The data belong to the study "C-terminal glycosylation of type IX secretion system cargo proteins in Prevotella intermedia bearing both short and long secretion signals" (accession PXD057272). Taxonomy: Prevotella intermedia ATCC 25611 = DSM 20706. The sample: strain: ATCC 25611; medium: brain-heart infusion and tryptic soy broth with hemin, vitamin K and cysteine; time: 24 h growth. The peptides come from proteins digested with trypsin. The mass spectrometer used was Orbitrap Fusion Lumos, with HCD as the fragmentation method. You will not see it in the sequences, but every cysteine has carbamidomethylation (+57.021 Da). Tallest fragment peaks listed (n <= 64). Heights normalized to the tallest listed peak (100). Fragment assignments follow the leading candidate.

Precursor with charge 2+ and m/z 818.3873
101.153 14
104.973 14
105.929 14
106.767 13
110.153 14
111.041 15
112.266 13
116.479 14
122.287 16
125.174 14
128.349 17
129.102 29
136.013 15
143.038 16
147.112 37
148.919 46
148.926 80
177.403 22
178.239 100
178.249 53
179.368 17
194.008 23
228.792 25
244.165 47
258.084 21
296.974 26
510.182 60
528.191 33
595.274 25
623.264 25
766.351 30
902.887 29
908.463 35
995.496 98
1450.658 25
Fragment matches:
- y1, 147.112
- y2, 244.165
- y8, 908.463
- y9, 995.496
- b5, 528.191
- y1-H2O, 129.102
- b5-H2O, 510.182
- b6-H2O, 623.264
Peptide call: [-17.0265]-QDAETISCAFSAKPK
Probability: 90%
Lower-ranked matches: nothing close
Modifications: cyclisation to pyroglutamate on the N-terminus | Elemental formula: C70H110N18O25S | Cleavages seen: 5 of 14 | Neutral mass: 1634.760 Da